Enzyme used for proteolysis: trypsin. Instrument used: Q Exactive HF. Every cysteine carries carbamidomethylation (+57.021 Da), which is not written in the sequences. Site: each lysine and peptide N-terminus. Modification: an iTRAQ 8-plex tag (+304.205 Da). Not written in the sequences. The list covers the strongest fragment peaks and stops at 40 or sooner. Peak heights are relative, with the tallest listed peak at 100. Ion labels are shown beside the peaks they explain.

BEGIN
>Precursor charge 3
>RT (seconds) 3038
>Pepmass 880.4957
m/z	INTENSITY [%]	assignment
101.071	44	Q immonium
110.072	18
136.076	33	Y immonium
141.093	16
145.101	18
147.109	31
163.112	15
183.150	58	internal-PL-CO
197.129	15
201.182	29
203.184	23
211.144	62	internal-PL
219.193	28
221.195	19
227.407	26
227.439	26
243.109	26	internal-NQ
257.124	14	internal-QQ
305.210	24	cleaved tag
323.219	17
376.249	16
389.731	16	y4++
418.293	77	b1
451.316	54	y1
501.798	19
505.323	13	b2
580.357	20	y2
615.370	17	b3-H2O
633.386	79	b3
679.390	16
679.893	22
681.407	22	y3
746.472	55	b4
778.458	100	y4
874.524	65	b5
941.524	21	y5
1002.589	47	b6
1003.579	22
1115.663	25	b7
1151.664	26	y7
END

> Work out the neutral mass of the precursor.
Applying (m/z − 1.00728) × 3 yields 2638.465 Da.

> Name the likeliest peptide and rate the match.
ISQIQQLNQMPLYPTEK
Confidence in the match: 99%
Close rivals: none